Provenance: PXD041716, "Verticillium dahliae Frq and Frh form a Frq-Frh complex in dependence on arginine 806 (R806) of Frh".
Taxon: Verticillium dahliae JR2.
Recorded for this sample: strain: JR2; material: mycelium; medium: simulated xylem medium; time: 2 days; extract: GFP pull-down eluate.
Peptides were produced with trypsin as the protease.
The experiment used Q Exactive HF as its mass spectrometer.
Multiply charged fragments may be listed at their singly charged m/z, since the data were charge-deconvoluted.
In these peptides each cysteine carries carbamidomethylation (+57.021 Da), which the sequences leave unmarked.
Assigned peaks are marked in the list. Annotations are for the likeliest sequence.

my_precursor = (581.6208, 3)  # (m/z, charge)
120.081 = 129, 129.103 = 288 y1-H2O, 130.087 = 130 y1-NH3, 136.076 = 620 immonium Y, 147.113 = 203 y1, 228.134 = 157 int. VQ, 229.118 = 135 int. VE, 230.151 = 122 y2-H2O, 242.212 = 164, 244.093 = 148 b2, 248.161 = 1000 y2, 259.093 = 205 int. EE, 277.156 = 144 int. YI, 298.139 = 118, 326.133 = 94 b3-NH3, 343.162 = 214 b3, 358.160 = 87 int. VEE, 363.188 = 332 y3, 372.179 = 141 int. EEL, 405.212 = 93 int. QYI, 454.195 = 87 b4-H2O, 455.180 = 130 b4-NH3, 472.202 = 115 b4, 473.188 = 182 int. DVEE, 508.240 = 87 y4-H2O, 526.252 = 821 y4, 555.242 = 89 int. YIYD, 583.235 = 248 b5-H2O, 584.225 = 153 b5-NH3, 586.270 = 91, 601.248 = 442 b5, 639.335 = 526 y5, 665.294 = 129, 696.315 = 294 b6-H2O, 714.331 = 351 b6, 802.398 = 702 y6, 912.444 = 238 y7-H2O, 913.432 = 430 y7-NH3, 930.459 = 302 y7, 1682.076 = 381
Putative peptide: QDVEELVQYIYDTK
Estimated probability: 0.99
Close rivals: nothing close
Mods: none | Formula: C78H119N17O28 | Precursor mass error: -0.3 ppm | Share of listed intensity explained: 90% | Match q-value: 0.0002 | Order taken from the database: Q1-D2